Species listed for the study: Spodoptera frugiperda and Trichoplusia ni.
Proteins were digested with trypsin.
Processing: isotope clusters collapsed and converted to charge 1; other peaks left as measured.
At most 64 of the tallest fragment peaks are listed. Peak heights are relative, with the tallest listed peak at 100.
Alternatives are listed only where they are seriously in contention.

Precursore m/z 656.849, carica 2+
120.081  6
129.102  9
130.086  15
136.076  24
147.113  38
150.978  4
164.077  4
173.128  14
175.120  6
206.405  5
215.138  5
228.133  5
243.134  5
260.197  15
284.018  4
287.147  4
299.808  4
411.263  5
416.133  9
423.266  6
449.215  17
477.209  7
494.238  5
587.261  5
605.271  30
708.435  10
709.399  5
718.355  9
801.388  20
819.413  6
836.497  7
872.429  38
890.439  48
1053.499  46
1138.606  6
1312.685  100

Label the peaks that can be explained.
147.11 = y1 +K, 260.20 = y2 +L, 423.27 = y3 +Y, 708.44 = y6 +LTA, 836.50 = y7 +Q, 477.21 = b4, 605.27 = b5 +Q, 718.36 = b6 +L, 819.41 = b7 +T, 890.44 = b8 +A, 1053.50 = b9 +Y, 129.10 = y1-H2O, 130.09 = y1-NH3, 587.26 = b5-H2O, 801.39 = b7-H2O, 872.43 = b8-H2O, 449.22 = a4, 215.14 = LT internal, 494.24 = IDHQ internal, 136.08 = Y immonium

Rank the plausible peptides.
* (-17.03)-QIDHQLTAYLK (confidence 99%)

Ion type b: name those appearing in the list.
b4, b5, b6, b7, b8 and b9.

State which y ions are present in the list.
y1, y2, y3, y6 and y7.

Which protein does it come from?
Dynein heavy chain, cytoplasmic (LOC118274050, A0A9R0EEP0, Spodoptera frugiperda), residues 648 to 658; number of other genes with the same peptide: 2.